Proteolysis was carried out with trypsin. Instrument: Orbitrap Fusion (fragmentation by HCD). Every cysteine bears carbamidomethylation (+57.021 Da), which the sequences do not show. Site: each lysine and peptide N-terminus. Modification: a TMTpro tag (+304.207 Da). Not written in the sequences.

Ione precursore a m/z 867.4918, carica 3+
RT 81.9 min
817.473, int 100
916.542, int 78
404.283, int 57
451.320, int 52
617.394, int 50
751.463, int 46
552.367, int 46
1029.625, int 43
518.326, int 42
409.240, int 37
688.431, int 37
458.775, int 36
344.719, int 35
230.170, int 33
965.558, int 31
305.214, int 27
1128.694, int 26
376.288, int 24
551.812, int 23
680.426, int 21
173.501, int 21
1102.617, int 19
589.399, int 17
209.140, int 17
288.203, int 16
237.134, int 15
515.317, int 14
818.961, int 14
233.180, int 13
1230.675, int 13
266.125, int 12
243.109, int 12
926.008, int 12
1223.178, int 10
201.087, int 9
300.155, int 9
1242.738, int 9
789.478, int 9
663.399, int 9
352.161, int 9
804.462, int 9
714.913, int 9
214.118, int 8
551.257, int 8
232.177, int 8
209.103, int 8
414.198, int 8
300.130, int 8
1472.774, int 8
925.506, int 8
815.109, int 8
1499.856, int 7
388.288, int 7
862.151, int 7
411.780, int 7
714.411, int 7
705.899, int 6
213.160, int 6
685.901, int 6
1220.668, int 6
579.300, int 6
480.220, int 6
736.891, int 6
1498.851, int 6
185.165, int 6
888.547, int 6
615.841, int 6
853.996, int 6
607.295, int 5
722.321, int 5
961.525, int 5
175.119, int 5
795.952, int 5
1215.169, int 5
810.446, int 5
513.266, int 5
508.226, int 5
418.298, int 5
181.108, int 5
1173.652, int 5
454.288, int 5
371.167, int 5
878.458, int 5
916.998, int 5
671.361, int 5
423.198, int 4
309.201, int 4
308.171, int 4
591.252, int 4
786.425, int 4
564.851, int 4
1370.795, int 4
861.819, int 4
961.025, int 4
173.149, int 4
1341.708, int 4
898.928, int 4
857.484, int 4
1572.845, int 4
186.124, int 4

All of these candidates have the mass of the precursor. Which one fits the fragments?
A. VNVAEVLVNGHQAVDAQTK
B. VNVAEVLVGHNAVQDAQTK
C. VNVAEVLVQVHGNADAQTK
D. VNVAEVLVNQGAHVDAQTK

Choice D, VNVAEVLVNQGAHVDAQTK. b and y ions that find a matching peak: 19 for A, 17 for B, 17 for C and 26 for D.

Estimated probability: 99%
What each peak is: 181.108 = int. AH-28 | 185.165 = int. VL-28 | 186.124 = int. NV-28 | 201.087 = int. AE | 209.103 = int. AH | 209.140 = int. HV-28 | 213.160 = int. VL | 214.118 = int. NV | 237.134 = int. HV | 243.109 = int. NQ | 266.125 = int. GAH | 300.130 = int. NQG | 300.155 = int. VAE | 305.214 = tag ion | 308.171 = int. AHV | 352.161 = int. HVD | 371.167 = int. NQGA | 376.288 = a1 | 404.283 = b1 | 414.198 = int. NVAE | 423.198 = int. AHVD | 451.320 = y1 | 518.326 = b2 | 551.812 = y7(2+) | 552.367 = y2 | 589.399 = a3 | 615.841 = y9(2+) | 617.394 = b3 | 663.399 = y3-17 | 671.361 = y10-17(2+) | 680.426 = y3 | 688.431 = b4 | 736.891 = y11(2+) | 751.463 = y4 | 786.425 = y12(2+) | 789.478 = a5 | 817.473 = b5 | 861.819 = prec-17(3+) | 862.151 = prec-17(3+) isotope | 888.547 = a6 | 916.542 = b6 | 916.998 = b15-17(2+) | 925.506 = b15(2+) | 926.008 = b15(2+) isotope | 961.025 = b16(2+) | 961.525 = b16(2+) isotope | 965.558 = y6 | 1029.625 = b7 | 1102.617 = y7 | 1128.694 = b8 | 1173.652 = y8 | 1230.675 = y9 | 1242.738 = b9 | 1341.708 = y10-17 | 1370.795 = b10 | 1472.774 = y11 | 1498.851 = b12 | 1499.856 = b12 isotope